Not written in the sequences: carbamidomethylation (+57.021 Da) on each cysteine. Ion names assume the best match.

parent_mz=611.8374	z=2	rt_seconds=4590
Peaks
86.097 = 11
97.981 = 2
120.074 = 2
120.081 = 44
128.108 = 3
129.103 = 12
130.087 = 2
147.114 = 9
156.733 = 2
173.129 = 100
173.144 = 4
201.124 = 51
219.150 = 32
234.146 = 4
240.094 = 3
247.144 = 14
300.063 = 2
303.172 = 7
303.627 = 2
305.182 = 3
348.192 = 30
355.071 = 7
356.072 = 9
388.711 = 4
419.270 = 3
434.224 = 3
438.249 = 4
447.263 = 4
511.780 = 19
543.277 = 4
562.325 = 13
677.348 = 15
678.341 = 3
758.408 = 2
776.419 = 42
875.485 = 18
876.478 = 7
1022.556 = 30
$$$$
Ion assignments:
m/z 86.097: imm. L/I
m/z 120.081: imm. F
m/z 129.103: y1-H2O
m/z 130.087: y1-NH3
m/z 147.114: y1
m/z 173.129: a2
m/z 201.124: b2
m/z 219.150: int. FV-CO
m/z 234.146: y2
m/z 247.144: int. FV
m/z 305.182: y3
m/z 348.192: b3
m/z 388.711: y7²⁺
m/z 434.224: y4
m/z 438.249: y8²⁺
m/z 447.263: b4
m/z 511.780: y9²⁺
m/z 562.325: y5
m/z 677.348: y6
m/z 758.408: y7-H2O
m/z 776.419: y7
m/z 875.485: y8
m/z 1022.556: y9
Assignment: SIFVVDKEASK
Match confidence: near certain
Other candidates: none in contention
Modifications: none; Intensity explained: 89%; Bonds covered: 9 of 10; From protein: Pyruvate carboxylase 1 (pyc-1, O17732); Taxon: Caenorhabditis elegans; Measured neutral mass: 1221.660 Da; Order not fixed by the main ion series: S1-I2

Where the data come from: The sample material stems from Caenorhabditis elegans. Conditions of this sample: material: whole animals, neuronal proteins labelled by TurboID; genotype: pan-neuronal pkc-1(A160E) gain of function; pan-neuronal TurboID; time: young adult; extract: streptavidin-enriched proteins, phosphopeptides. The proteins were cleaved with trypsin. Fragment spectra were generated by HCD and measured on Q Exactive HF.